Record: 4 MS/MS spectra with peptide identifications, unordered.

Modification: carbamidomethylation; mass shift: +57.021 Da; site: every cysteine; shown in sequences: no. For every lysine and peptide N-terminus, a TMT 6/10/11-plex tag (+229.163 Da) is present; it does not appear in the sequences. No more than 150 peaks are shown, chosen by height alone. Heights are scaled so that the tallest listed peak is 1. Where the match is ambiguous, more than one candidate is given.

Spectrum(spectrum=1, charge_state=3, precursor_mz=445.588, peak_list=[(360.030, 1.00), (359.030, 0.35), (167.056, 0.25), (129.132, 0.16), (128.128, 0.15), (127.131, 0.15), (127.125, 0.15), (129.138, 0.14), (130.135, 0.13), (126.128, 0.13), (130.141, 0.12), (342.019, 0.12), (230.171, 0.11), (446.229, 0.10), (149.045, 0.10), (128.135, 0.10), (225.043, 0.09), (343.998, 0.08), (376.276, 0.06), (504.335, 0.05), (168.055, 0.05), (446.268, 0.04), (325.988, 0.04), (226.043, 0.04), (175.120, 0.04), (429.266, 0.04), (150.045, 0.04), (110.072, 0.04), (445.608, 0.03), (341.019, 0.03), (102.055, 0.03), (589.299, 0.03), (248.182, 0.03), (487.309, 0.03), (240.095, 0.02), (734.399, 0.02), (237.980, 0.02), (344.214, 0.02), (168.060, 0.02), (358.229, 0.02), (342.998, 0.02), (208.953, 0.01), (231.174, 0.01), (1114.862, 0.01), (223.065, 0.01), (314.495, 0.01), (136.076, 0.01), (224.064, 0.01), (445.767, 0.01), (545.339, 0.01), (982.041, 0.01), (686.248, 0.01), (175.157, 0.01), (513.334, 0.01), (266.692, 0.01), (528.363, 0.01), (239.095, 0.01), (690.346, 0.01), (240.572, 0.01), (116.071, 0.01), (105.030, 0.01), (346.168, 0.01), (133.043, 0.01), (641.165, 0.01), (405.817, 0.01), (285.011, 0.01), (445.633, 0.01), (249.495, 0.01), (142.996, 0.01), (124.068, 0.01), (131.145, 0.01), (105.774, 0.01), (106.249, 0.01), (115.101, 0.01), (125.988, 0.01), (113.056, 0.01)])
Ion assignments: 102.055 Imm-E, 126.128 reporter, 127.125 reporter, 127.131 reporter, 128.128 reporter, 128.135 reporter, 129.132 reporter, 129.138 reporter, 130.135 reporter, 130.141 reporter, 131.145 reporter, 133.043 Imm-C(cam), 230.171 cleaved tag, 231.174 cleaved tag 13C, 358.229 b1, 376.276 y1, 429.266 b2, 487.309 y2-NH3, 504.335 y2, 589.299 b3
Ranking:
#1 QACEIQK (confidence 90%)
PTMs: only the fixed ones
Elemental formula: C51[13C]8H101N13[15N]2O17S
Matched intensity: 36%

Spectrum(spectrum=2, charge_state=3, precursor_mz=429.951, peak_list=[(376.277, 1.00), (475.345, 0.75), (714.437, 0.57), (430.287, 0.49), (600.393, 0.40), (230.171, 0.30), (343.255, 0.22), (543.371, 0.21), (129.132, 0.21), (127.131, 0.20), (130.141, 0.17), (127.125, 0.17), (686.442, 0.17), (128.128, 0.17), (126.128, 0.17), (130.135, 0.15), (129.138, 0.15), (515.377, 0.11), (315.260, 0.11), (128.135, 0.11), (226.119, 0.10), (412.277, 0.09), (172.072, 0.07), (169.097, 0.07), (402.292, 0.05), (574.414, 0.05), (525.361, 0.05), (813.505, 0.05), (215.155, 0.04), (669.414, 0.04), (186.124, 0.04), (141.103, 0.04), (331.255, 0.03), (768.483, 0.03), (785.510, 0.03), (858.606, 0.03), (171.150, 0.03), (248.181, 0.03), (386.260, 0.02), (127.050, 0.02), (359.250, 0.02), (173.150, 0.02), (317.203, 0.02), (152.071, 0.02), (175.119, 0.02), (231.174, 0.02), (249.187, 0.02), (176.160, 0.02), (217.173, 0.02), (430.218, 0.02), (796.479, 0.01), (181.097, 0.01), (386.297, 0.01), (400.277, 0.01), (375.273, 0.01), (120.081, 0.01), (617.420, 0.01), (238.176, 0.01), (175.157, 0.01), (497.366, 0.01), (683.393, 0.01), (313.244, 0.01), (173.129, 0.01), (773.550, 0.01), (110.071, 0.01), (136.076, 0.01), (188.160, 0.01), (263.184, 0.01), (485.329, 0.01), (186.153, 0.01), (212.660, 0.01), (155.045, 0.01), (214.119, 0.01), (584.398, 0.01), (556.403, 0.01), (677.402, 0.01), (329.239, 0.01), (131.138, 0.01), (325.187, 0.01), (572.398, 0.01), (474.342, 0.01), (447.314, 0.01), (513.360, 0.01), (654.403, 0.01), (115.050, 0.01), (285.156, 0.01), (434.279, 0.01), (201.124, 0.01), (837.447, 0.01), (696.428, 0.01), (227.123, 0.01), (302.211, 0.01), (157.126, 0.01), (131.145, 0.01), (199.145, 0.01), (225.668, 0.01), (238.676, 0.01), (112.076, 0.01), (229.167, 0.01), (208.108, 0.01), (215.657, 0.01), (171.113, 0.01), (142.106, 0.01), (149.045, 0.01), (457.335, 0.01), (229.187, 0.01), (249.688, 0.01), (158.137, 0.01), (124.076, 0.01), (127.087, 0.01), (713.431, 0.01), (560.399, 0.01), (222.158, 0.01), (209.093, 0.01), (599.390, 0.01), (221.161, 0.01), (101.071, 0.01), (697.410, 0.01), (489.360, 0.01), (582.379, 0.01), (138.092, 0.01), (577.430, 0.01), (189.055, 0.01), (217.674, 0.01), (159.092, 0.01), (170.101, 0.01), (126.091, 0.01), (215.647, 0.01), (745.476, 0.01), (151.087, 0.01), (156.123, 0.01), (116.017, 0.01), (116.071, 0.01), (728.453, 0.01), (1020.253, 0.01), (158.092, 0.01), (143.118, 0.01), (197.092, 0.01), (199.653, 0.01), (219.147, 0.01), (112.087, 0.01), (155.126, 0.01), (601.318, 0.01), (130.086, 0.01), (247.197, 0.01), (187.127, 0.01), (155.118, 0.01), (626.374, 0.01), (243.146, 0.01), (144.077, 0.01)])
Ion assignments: 126.128 reporter, 127.125 reporter, 127.131 reporter, 128.128 reporter, 128.135 reporter, 129.132 reporter, 129.138 reporter, 130.135 reporter, 130.141 reporter, 131.138 reporter, 131.145 reporter, 143.118 int(IG-CO), 144.077 int(GN-CO), 171.113 int(IG), 171.150 int(VV-CO), 172.072 int(GN), 173.129 int(SI-CO), 186.124 int(NV-CO), 187.127 int(NV-CO) 13C, 199.145 int(VV), 201.124 int(SI), 214.119 int(NV), 230.171 cleaved tag, 231.174 cleaved tag 13C, 238.176 y2 2+, 238.676 y2 2+ 13C, 285.156 int(IGN), 315.260 a1, 343.255 b1, 359.250 y1-NH3, 376.277 y1, 402.292 a2, 412.277 b2-H2O, 457.335 y2-H2O, 475.345 y2, 515.377 a3, 525.361 b3-H2O, 543.371 b3, 556.403 y3-H2O, 572.398 a4, 574.414 y3, 582.379 b4-H2O, 600.393 b4, 686.442 a5, 696.428 b5-H2O, 697.410 b5-NH3, 714.437 b5, 728.453 y5-NH3, 745.476 y5, 785.510 a6, 796.479 b6-NH3, 813.505 b6
Ranking:
#1 ISIGNVVK (confidence 99%)
PTMs: only the fixed ones
Elemental formula: C53[13C]8H108N12[15N]2O15
Matched intensity: 80%

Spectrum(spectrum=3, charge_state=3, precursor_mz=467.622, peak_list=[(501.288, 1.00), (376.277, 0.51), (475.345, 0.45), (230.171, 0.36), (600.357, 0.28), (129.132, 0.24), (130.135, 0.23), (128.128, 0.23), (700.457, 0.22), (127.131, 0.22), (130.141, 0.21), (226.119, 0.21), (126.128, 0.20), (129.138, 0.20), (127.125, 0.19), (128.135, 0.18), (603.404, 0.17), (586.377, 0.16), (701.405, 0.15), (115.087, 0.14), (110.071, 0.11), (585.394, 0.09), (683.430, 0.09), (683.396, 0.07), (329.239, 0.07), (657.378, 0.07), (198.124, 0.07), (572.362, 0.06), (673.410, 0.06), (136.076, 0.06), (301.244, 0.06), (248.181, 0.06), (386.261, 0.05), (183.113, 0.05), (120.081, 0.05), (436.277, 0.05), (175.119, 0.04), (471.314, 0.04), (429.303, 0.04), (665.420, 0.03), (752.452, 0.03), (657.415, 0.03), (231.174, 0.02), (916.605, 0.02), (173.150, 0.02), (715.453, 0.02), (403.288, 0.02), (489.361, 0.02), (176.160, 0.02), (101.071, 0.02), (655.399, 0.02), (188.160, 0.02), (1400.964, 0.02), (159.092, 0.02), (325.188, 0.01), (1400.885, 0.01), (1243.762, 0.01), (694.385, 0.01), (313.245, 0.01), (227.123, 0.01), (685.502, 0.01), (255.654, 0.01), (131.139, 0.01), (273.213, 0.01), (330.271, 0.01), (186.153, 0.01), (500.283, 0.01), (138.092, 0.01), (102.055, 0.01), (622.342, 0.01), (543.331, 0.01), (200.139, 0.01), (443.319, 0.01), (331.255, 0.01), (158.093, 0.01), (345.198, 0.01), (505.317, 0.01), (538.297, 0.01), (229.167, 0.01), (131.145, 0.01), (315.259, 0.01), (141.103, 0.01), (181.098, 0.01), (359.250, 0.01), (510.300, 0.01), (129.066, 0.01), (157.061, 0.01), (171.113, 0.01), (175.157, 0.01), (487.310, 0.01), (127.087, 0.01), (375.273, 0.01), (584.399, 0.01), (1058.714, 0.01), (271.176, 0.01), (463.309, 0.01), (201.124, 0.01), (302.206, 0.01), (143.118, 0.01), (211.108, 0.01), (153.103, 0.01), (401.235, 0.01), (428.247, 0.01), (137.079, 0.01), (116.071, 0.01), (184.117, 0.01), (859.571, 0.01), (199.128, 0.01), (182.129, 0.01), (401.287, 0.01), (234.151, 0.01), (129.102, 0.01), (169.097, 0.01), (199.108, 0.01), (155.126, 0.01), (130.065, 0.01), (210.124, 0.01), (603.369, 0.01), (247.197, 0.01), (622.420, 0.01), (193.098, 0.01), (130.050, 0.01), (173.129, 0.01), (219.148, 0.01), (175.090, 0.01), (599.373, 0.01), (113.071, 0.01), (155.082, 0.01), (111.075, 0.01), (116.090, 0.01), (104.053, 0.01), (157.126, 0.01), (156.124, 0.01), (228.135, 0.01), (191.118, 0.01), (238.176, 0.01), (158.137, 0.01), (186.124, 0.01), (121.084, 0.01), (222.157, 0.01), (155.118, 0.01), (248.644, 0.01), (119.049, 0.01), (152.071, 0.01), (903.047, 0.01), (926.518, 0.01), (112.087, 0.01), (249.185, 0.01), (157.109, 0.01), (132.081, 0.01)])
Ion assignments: 101.071 Imm-Q, 126.128 reporter, 127.125 reporter, 127.131 reporter, 128.128 reporter, 128.135 reporter, 129.132 reporter, 129.138 reporter, 130.135 reporter, 130.141 reporter, 131.139 reporter, 131.145 reporter, 171.113 int(TP-CO), 173.129 int(VT-CO), 181.098 int(TP-H2O), 183.113 int(VT-H2O), 184.117 int(VT-H2O) 13C, 198.124 int(PQ-CO), 199.108 int(TP), 199.128 int(PQ-CO) 13C, 200.139 int(QV-CO), 201.124 int(VT), 226.119 int(PQ), 227.123 int(PQ) 13C, 228.135 int(QV), 230.171 cleaved tag, 231.174 cleaved tag 13C, 238.176 y2 2+, 301.244 a1, 302.206 y3 2+, 325.188 int(PQV), 329.239 b1, 359.250 y1-NH3, 376.277 y1, 386.261 b2, 475.345 y2, 501.288 b3, 572.362 a4, 585.394 y3-H2O, 586.377 y3-NH3, 600.357 b4, 603.404 y3, 673.410 a5, 683.396 b5-H2O, 683.430 y4-NH3, 700.457 y4, 701.405 b5, 926.518 b7
Ranking:
#1 VGDVTPQVK (confidence 99%)
PTMs: only the fixed ones
Elemental formula: C57[13C]8H111N13[15N]2O18
Matched intensity: 81%

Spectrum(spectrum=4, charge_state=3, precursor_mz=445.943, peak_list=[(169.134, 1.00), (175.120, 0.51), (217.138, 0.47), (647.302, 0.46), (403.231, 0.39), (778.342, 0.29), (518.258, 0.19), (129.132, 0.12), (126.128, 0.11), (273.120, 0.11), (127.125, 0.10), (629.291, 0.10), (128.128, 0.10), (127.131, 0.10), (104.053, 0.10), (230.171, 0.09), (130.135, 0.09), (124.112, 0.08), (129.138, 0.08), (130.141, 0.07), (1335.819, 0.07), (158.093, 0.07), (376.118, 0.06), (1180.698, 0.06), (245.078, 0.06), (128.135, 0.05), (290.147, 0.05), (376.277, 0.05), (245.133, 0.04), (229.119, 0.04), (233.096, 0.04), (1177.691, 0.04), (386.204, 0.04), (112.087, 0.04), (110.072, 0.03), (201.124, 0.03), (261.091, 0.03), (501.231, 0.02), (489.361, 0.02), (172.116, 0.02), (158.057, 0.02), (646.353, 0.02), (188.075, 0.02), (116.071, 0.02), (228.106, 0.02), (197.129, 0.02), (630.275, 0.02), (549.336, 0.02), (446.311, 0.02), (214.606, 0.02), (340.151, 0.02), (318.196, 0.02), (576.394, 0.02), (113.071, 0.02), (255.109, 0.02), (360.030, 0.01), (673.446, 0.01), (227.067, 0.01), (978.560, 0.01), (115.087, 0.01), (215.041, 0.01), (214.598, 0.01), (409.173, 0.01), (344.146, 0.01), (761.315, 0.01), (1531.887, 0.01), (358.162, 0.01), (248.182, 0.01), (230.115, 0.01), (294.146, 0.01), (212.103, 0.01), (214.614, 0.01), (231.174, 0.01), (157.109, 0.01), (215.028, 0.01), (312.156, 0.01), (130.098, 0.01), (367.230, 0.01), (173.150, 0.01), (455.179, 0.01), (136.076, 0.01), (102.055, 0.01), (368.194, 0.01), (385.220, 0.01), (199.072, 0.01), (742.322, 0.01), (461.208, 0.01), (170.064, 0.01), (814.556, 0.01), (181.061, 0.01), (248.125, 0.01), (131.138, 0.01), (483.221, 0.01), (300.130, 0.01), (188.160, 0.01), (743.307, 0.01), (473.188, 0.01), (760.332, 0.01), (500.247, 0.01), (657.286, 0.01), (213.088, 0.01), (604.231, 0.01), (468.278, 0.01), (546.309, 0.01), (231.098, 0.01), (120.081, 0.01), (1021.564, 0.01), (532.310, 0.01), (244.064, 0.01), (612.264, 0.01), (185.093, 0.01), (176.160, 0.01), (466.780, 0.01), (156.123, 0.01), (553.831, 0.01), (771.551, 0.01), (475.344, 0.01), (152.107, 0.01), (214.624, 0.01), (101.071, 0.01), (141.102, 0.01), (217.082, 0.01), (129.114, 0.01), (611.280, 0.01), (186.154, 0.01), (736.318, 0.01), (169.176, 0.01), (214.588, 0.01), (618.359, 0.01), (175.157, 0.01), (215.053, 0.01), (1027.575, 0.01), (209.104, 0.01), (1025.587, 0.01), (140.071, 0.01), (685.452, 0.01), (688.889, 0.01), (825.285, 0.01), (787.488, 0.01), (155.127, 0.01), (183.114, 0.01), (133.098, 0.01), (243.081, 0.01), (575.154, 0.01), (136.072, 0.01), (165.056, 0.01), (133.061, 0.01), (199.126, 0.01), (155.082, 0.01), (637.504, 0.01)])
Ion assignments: 112.087 Imm-R-NH3, 126.128 reporter, 127.125 reporter, 127.131 reporter, 128.128 reporter, 128.135 reporter, 129.114 Imm-R, 129.132 reporter, 129.138 reporter, 130.135 reporter, 130.141 reporter, 131.138 reporter, 136.076 Imm-Y, 230.171 cleaved tag, 231.174 cleaved tag 13C, 376.277 y1, 489.361 y2, 532.310 b2-NH3, 549.336 b2, 576.394 y3, 646.353 b3-NH3, 673.446 y4, 787.488 y5, 1335.819 precursor
Ranking:
#1 YRNPSLK (confidence 90%)
PTMs: only the fixed ones
Elemental formula: C55[13C]8H104N14[15N]2O15
Matched intensity: 19%

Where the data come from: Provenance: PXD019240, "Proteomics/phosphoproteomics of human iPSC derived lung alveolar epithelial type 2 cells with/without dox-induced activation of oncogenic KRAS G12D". Sample species: Homo sapiens. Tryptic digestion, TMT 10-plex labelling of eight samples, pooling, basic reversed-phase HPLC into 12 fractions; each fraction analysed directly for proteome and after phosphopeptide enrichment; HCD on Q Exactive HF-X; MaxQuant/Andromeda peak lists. Protease: trypsin. Which instrument? Q Exactive HF-X. Where isotope peaks gave a fragment's charge, it was converted to its singly charged m/z.